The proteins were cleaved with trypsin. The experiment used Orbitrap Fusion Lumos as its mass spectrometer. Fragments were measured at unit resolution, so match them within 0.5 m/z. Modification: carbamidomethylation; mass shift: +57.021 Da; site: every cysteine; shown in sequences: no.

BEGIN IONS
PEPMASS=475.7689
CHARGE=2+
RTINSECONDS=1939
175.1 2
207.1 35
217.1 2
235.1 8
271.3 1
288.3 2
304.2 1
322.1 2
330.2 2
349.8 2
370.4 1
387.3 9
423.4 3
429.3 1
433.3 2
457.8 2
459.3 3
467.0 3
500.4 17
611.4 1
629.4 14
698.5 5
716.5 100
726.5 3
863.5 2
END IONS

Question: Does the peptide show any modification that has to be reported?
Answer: The answer is no.

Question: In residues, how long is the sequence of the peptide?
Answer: It has 8 residues.

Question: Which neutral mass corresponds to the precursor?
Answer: 949.523 Da. Working: subtract the proton mass 1.00728 from the m/z, then multiply by 2.

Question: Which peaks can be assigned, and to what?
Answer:
ion	m/z
y1 +R	175.1
y2 +L	288.3
y3 +V	387.3
y4 +I	500.4
y5 +E	629.4
y6 +S	716.5
y7 +F	863.5
b2 +SF	235.1
b3 +S	322.1
y2-NH3	271.3
y5-H2O	611.4
y6-H2O	698.5
y6-H2O++	349.8
b3-H2O	304.2
b4-H2O	433.3
a2	207.1
parent-H2O++	467.0

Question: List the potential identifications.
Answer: SFSEIVLR
Reliability: 0.99
Lower-ranked matches: none close

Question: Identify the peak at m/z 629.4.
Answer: m/z 629.4 is labelled y5, which refers to the last 5 residues (EIVLR), charge 1+.